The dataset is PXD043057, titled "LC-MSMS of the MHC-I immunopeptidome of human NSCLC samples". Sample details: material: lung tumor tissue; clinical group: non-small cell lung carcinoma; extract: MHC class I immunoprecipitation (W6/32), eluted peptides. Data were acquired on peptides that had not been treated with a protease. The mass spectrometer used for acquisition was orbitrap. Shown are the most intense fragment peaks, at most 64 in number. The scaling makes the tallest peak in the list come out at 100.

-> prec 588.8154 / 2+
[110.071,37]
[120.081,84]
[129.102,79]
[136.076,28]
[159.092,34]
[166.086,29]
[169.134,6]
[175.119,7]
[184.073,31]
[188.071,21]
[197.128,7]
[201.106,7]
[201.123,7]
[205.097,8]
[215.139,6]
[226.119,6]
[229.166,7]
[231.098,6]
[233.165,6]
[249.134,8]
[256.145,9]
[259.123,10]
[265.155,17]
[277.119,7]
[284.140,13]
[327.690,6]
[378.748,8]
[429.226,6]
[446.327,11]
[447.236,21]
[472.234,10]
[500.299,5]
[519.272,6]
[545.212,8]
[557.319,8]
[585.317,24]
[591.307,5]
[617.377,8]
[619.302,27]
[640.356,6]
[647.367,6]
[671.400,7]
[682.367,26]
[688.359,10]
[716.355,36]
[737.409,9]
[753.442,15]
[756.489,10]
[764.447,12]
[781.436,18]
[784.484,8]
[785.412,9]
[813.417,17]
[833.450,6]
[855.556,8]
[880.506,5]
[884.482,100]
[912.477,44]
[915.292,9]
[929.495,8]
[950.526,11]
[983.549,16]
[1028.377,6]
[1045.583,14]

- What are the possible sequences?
  MPSRFPPVVF, 99%

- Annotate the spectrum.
  immonium F: 120.081
y1: 166.086
a2: 201.106
y2: 265.155
b4: 472.234
internal-PSRFP: 585.317
a5: 591.307
b5: 619.302
internal-PSRFPP: 682.367
a6: 688.359
b6: 716.355
a8: 884.482
b8: 912.477
y9: 1045.583

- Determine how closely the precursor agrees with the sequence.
  The m/z should be 588.8153 in theory, so the error is +0.1 ppm.